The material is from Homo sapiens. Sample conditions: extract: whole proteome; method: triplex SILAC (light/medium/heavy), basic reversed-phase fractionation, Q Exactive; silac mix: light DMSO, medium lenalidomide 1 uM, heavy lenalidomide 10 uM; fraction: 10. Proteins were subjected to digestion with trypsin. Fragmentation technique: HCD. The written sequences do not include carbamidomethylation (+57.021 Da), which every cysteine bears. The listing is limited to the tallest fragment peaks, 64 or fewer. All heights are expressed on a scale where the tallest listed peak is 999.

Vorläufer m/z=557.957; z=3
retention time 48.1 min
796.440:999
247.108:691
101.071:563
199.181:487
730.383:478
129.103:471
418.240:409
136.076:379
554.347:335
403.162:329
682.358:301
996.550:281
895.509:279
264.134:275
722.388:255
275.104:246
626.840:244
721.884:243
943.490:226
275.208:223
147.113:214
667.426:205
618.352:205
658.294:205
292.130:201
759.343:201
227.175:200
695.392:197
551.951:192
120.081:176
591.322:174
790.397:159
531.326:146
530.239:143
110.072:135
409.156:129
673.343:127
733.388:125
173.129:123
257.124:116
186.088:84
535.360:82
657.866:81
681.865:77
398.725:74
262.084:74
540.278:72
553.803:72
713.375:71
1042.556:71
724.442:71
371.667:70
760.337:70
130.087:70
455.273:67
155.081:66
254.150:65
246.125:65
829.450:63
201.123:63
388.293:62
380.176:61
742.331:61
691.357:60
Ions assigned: a1+ = 101.07, immonium F = 120.08, y1-H2O+ = 129.10, y1-NH3+ = 130.09, immonium Y = 136.08, y1+ = 147.11, internal-TV-CO = 173.13, internal-GQ = 186.09, internal-TV = 201.12, internal-QAG = 257.12, internal-TC = 262.08, a2+ = 264.13, b2-NH3+ = 275.10, y2+ = 275.21, b2+ = 292.13, y3+ = 388.29, y6++ = 398.73, b3-NH3+ = 403.16, internal-TCF = 409.16, b5-H2O+ = 530.24, y4+ = 535.36, precursor-H2O+++ = 551.95, y9-H2O++ = 553.80, y10++ = 591.32, y11++ = 626.84, b6-H2O+ = 658.29, y12-H2O++ = 681.87, y12-NH3++ = 682.36, y5+ = 695.39, b7-H2O+ = 759.34, y6+ = 796.44, y7+ = 895.51, y8+ = 996.55
Candidate: QYQAGQTVTCFLKK
Confidence: confident, 99%
PTMs: only the fixed ones
Elemental formula: C74H118N20O22S
Theoretical neutral mass: 1670.8450 Da
Matched intensity: 57%
Cleavages seen: 11 of 13
Protein match: Protein RRP5 homolog (PDCD11, Q14690)
Residues: 1145-1158
Taxon: Homo sapiens
Precursor neutral mass: 1670.849 Da
Residues the ladder does not order: Q1-Y2, G5-Q6